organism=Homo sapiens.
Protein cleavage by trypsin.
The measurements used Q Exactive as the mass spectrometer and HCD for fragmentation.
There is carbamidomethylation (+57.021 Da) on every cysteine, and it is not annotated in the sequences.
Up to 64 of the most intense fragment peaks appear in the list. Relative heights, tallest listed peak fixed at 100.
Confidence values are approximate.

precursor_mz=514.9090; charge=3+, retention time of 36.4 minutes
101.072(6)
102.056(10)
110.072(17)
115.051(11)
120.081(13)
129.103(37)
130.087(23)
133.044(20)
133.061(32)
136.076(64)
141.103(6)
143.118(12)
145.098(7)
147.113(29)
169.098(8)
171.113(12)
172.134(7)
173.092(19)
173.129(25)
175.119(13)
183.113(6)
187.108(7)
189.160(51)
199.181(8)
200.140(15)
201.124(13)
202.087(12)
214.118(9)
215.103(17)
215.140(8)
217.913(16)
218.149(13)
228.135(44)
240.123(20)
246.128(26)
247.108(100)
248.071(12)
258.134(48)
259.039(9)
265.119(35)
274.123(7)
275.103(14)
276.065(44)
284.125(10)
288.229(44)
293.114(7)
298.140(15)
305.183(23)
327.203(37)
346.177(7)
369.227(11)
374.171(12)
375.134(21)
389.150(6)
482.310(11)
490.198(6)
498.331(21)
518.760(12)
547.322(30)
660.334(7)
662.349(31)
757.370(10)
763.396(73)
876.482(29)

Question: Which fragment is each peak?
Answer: 147.113 -> y1 +K; 218.149 -> y2 +A; 305.183 -> y3 +S; 547.322 -> y4 +K[GG]; 662.349 -> y5 +D; 763.396 -> y6 +T; 876.482 -> y7 +L; 518.760 -> y8++ +C; 293.114 -> b2 +EY; 129.103 -> y1-H2O; 130.087 -> y1-NH3; 200.140 -> y2-H2O; 201.124 -> y2-NH3; 275.103 -> b2-H2O; 374.171 -> b3-H2O; 102.056 -> a1; 265.119 -> a2; 375.134 -> int VDC; 389.150 -> int DCL; 490.198 -> int DCLT; 133.044 -> Imm-C(cam); 136.076 -> Imm-Y

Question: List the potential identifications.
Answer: EYVDCLTDK[GG]SAK
Estimated probability: 99%

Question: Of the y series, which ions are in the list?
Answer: y1, y2, y3, y4, y5, y6, y7 and y8.

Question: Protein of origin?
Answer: Interferon-related developmental regulator 2 (IFRD2, Q12894), residues 79 to 90.

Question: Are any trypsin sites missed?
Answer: None were missed.